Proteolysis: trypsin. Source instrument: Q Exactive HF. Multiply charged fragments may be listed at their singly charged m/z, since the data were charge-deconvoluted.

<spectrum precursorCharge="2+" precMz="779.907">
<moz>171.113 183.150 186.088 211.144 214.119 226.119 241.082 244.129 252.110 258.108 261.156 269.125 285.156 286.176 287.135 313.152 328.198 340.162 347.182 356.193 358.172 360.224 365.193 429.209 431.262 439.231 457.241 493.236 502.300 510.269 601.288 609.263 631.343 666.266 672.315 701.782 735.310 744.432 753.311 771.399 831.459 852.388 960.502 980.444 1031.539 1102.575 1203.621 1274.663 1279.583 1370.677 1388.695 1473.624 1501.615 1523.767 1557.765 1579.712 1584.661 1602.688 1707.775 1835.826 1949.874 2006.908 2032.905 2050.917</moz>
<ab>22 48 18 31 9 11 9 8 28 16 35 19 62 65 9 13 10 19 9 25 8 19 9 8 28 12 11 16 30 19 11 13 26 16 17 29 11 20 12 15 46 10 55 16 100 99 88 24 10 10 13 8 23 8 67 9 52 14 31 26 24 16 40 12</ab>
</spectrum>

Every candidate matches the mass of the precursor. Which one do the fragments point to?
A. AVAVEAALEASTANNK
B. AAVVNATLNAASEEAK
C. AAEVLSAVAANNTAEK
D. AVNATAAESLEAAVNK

Choice D (AVNATAAESLEAAVNK).

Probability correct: 99%
Labelled peaks:
171.113 b2
186.088 internal NA
214.119 internal VN
244.129 y2-NH3
261.156 y2
269.125 internal NAT-H2O
285.156 b3
287.135 internal NAT
328.198 a4
356.193 b4
358.172 internal NATA
360.224 y3
431.262 y4
439.231 b5-H2O
457.241 b5
502.300 y5
510.269 b6-H2O
631.343 y6
744.432 y7
771.399 precursor-NH3 2+
831.459 y8
960.502 y9
1031.539 y10
1102.575 y11
1203.621 y12
1274.663 y13
1388.695 y14